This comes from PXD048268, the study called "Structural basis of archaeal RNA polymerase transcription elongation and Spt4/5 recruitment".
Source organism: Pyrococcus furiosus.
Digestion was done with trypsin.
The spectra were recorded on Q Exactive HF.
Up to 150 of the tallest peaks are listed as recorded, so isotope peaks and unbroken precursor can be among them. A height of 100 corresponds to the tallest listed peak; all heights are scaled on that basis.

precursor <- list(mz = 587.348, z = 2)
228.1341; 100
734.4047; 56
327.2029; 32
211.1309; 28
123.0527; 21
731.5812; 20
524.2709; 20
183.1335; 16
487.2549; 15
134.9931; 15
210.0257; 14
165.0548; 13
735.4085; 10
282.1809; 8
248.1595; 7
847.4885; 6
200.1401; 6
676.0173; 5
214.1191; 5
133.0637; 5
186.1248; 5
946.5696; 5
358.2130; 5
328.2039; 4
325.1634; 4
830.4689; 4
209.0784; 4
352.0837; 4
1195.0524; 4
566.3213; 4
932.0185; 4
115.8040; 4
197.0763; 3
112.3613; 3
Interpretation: INVIPLFETK (very high)
Modifications: none
Source protein: Phosphoenolpyruvate carboxylase (ppcA, Q8TZL5)
Taxon: Pyrococcus furiosus
Measured neutral mass: 1172.681 Da
Order not shown by the fragments: I1-N2, P5-L6, F7-E8, T9-K10
Ion assignments: 248.1595 -> y2 +TK, 524.2709 -> y4 +FE, 734.4047 -> y6 +PL, 847.4885 -> y7 +I, 946.5696 -> y8 +V, 228.1341 -> b2 +IN, 327.2029 -> b3 +V, 830.4689 -> y7-NH3, 200.1401 -> a2, 186.1248 -> internal NV-CO, 214.1191 -> internal NV, 358.2130 -> internal PLF, 487.2549 -> internal PLFE, 328.2039 -> b3 iso1, 735.4085 -> y6 iso1